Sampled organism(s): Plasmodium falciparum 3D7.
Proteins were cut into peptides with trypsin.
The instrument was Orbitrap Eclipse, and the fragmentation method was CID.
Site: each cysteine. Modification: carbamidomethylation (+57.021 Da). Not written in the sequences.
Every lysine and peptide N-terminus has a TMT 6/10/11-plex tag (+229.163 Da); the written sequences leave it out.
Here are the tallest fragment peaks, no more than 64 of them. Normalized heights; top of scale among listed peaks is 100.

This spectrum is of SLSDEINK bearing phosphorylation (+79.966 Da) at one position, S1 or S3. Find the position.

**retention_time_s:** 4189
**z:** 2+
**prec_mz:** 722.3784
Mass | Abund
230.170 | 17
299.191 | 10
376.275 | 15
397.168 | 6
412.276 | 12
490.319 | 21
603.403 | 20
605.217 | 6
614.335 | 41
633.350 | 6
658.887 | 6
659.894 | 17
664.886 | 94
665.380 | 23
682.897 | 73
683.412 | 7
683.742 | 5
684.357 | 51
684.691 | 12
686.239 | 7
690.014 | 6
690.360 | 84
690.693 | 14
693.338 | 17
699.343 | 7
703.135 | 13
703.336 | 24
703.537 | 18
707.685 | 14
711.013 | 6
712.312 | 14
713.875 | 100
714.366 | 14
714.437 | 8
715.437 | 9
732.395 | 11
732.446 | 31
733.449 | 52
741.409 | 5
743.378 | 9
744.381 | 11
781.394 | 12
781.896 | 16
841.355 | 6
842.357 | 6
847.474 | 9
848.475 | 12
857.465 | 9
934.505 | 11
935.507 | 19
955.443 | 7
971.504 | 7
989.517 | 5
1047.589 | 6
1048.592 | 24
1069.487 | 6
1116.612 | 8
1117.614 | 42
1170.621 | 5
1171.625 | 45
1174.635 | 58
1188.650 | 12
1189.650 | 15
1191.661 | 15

So it is S1: S(ph)LSDEINK. On the basis of b1 at 397.168, y6 at 934.505 and y7 at 1047.589, the site that fits is S1, not S3.

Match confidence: 99%
Fragment annotation:
376.275  y1
490.319  y2
603.403  y3
732.446  y4
847.474  y5
934.505  y6
1047.589  y7
397.168  b1
712.312  b4
841.355  b5
714.437  y4-H2O
412.276  b2-H3PO4
614.335  b4-H3PO4
743.378  b5-H3PO4
230.170  tag ion